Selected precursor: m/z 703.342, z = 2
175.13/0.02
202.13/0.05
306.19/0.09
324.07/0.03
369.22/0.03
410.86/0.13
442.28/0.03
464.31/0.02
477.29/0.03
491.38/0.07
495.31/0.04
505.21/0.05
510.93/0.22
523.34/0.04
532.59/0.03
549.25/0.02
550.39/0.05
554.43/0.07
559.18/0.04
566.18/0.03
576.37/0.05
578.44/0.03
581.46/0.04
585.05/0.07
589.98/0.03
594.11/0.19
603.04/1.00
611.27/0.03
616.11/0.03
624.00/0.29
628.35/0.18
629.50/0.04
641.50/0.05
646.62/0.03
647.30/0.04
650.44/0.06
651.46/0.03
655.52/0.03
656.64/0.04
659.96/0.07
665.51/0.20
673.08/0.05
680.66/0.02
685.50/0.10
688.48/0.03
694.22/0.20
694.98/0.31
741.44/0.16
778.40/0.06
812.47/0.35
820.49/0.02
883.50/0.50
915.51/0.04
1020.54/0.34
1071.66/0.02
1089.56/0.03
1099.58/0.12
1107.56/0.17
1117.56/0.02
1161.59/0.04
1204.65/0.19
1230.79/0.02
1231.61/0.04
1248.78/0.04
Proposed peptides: {"SNPSHAALHNAMR": 0.99}
Mods: none | Calculated monoisotopic mass: 1404.6681 Da | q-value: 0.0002 | Stretches of unproven order: N10-A11
Peak assignments:
y11²⁺	603.04
y8	883.50
y7	812.47
y9	1020.54
y9²⁺	510.93
prec-H2O²⁺	694.22
b7	665.51
y11-H2O²⁺ or b6	594.11
y11	1204.65
y5	628.35
y10	1107.56
y6	741.44
y2	306.19
y4	491.38
y10²⁺	554.43
y12²⁺	659.96
b8	778.40
b2	202.13
b6-H2O	576.37
b5-H2O	505.21
b12	1231.61
b9	915.51
a5	495.31
b5	523.34
b7-H2O	647.30
y5 isotope	629.50
y8²⁺	442.28
y10-H2O	1089.56
b4-NH3	369.22
y5-NH3	611.27
y1	175.13

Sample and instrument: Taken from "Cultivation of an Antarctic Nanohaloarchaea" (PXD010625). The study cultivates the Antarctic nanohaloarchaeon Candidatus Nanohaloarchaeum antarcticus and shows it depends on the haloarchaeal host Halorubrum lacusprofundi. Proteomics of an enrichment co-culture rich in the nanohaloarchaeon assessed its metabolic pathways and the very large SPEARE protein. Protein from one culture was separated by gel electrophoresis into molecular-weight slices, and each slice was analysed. Recorded for this sample: run type: fraction series; organism: Candidatus Nanohaloarchaeum antarcticus with Halorubrum lacusprofundi (enrichment co-culture); material: cells (whole cell protein extract); extract: SDS-PAGE gel slice, in-gel trypsin digest; fraction: gel slice below 52 kDa. The protease here was trypsin. The mass spectrometer used for acquisition was Orbitrap Fusion Lumos. Fragment masses are of low resolution, good to about 0.5 m/z.